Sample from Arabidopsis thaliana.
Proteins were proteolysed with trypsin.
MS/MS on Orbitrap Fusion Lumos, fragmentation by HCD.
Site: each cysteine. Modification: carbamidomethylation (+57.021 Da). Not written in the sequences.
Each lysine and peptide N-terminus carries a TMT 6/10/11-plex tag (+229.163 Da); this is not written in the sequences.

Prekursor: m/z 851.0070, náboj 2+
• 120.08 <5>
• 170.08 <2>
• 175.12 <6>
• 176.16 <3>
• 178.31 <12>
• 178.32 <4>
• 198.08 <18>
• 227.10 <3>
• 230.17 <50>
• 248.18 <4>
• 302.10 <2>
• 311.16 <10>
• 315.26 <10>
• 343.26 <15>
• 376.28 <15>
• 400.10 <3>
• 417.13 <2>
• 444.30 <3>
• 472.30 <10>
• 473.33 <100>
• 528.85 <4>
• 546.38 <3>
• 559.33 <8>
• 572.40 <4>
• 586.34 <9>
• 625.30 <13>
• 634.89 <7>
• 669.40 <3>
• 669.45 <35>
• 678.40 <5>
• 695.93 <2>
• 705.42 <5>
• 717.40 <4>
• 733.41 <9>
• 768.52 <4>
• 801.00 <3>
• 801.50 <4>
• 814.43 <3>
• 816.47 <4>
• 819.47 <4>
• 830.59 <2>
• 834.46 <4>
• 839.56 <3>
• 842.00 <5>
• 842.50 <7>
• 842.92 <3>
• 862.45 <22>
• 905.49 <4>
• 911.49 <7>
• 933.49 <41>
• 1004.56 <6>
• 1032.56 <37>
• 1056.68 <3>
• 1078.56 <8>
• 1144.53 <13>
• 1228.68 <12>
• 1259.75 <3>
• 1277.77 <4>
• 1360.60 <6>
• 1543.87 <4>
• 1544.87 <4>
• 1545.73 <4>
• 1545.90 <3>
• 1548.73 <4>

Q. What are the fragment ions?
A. 120.08 is imm(F); 230.17 is cleaved tag; 315.26 is a1; 343.26 is b1; 376.28 is y1; 444.30 is a2; 472.30 is b2; 473.33 is y2; 572.40 is y3; 586.34 is b3; 669.45 is y4; 705.42 is a4; 733.41 is b4; 768.52 is y5; 834.46 is a5; 839.56 is y6; 842.00 is prec-H2O^2; 842.50 is prec-H2O^2 iso1; 862.45 is b5; 905.49 is a6; 933.49 is b6; 1004.56 is a7; 1032.56 is b7; 1228.68 is b9

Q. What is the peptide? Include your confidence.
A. IENFEAVPVPK 99%
Probably co-isolated: LTDGTVFDSSFER (2+), giving 175.12 is y1; 559.33 is b3; 625.30 is y5; 717.40 is b5; 816.47 is b6; 1078.56 is b8; 1144.53 is y10; 1360.60 is y12